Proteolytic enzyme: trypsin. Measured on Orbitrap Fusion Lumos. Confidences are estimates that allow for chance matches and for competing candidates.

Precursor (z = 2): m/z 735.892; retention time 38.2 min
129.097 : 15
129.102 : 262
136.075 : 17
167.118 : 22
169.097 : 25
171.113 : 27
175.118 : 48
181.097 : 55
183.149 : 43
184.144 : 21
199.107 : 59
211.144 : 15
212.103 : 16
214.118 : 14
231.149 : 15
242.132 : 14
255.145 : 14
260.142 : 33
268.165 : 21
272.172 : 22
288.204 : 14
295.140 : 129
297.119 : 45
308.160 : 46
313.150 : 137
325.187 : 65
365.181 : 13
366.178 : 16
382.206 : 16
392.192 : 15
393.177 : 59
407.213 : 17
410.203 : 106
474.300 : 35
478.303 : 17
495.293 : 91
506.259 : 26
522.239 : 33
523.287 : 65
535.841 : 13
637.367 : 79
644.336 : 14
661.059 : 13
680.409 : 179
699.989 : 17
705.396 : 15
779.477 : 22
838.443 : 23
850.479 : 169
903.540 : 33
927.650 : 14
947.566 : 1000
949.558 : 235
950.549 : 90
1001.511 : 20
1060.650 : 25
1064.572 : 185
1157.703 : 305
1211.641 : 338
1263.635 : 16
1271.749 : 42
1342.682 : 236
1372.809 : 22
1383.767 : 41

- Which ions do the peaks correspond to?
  {"136.08": "Y immonium", "175.12": "y_1", "242.13": "b_2-H2O", "260.14": "b_2", "288.20": "y_2", "407.21": "b_3", "474.30": "y_4", "522.24": "b_4", "637.37": "y_5", "850.48": "y_7", "1064.57": "y_9", "1211.64": "y_10", "1342.68": "y_11"}

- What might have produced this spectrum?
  {"KMFDVNVYSVLR": "99%"}
Probable co-eluting peptide: PTNPIPAVPIPTPR/2 at m/z 735.43, with b_2 199.11, y_2 272.17, b_3 313.15, b_4 410.20, b_5 523.29, y_6 680.41, y_7 779.48, y_9 947.57, y_10 1060.65, y_11 1157.70, y_12 1271.75